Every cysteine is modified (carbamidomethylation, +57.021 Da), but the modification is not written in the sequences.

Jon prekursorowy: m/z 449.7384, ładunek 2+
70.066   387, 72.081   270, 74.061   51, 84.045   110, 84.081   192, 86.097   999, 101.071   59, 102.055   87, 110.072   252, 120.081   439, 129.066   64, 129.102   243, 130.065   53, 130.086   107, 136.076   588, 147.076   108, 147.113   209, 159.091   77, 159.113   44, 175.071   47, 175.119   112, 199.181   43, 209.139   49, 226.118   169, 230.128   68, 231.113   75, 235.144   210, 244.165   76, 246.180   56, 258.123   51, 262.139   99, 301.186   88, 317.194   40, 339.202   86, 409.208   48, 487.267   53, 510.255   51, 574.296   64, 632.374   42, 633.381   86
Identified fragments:
ion	m/z
imm(L/I)	86.10
imm(F)	120.08
y1-H2O	129.10
y1	147.11
imm(K-NH3)	84.08
imm(Q-NH3)	84.05
y1-NH3	130.09
y2	262.14
a1	101.07
imm(T)	74.06
y4	510.26
b2-H2O	258.12
y3	409.21
Likeliest peptide: QFLTFDK
Confidence: 98%
Next best: n/a
Modified residues: none; Error: +2.9 ppm; Bond coverage: 4 of 6; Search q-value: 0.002; Observed mass: 897.462 Da

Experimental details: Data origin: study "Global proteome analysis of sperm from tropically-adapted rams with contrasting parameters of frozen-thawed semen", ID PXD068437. Taxon: Ovis aries. Cleavage enzyme: trypsin. MS instrument: Q Exactive Plus.